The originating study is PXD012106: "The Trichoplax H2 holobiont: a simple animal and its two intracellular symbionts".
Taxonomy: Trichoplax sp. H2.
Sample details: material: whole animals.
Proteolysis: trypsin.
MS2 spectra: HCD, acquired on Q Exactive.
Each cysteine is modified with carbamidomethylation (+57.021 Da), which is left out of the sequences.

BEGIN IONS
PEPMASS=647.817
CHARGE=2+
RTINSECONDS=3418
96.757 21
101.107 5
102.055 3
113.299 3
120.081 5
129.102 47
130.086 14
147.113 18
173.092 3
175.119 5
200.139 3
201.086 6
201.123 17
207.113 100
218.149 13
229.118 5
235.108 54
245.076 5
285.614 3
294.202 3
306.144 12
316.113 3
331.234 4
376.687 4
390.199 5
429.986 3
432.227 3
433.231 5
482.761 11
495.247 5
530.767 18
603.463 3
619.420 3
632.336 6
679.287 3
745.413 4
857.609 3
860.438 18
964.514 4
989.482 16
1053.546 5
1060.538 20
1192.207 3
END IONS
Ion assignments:
207.113,a2+
235.108,b2+
129.102,y1-H2O+
1060.538,y9+
530.767,y9++
860.438,y7+
147.113,y1+
201.123,internal-DI-CO
989.482,y8+
130.086,y1-NH3+
306.144,b3+
201.086,internal-AE
632.336,y5+
229.118,internal-DI
120.081,F immonium
101.107,K immonium
245.076,internal-ED
495.247,y8++
390.199,y3+
745.413,y6+
316.113,internal-AED
173.092,internal-AE-CO
102.055,E immonium
Best candidate: SFAEDINKNEK (0.99)
Modified residues: none; Share of listed intensity explained: 79%; Bond coverage: 7 of 10; Precursor neutral mass: 1293.619 Da; Order taken from the database: S1-F2, N7-K8, N9-E10